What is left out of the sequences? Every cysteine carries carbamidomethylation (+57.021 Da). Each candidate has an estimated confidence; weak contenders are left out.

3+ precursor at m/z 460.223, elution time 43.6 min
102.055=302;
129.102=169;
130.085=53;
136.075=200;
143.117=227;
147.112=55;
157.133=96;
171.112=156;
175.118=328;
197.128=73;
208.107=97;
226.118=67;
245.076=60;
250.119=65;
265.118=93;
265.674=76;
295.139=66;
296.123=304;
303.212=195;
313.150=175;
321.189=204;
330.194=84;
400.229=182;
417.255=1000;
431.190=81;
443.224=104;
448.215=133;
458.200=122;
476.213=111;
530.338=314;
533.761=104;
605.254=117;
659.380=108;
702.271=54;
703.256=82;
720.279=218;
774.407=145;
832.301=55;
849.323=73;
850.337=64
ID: (ac)-KHHCDLEELR (prob. 0.20); else GLQCARLSADCK (prob. 0.15)
Different peptides fit this precursor.
Observed mass: 1377.647 Da
Explained peaks, taking the likeliest candidate: 102.055 -> imm E | 143.117 -> a1 | 171.112 -> b1 | 175.118 -> y1 | 321.189 -> y5-18^2+ | 330.194 -> y5^2+ | 605.254 -> b4 | 659.380 -> y5 | 702.271 -> b5-18 | 703.256 -> b5-17 | 720.279 -> b5 | 774.407 -> y6

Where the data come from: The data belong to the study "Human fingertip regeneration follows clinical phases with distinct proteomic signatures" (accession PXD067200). The biological material was derived from Homo sapiens. Proteolysis was carried out with trypsin. Spectra from Q Exactive HF.